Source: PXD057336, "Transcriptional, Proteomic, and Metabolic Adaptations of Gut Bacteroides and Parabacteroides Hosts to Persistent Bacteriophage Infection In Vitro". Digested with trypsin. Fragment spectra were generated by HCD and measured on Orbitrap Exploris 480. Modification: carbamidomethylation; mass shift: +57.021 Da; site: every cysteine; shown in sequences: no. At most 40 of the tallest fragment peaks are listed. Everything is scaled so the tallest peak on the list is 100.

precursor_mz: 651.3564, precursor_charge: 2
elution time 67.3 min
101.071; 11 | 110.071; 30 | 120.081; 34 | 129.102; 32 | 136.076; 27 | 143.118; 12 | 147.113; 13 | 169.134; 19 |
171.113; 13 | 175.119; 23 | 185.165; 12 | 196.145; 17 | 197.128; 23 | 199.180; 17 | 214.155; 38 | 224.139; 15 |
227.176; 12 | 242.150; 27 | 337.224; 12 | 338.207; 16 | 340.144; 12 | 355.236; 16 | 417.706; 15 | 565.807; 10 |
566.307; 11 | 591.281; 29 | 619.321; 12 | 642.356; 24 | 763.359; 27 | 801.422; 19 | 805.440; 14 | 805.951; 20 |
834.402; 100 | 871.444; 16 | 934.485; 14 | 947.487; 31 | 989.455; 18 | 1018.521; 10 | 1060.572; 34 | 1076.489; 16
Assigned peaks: 834.402 (y(7)) | 214.155 (a(2)) | 1060.572 (y(9)) | 129.102 (y(1)-18) | 947.487 (y(8)) | 242.150 (b(2)) | 642.356 (prec-18^2) | 199.180 (int(II-28)) | 338.207 (b(3)-17) | 355.236 (b(3)) | 224.139 (b(2)-18) | 417.706 (y(7)^2) | 147.113 (y(1)) | 227.176 (int(II)) | 337.224 (b(3)-18) | 101.071 (a(1))
Possible sequences:
- QIILPTEMQTK 90%
Explained intensity: 49%
Cleavages seen: 4 of 10
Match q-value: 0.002
Measured neutral mass: 1300.698 Da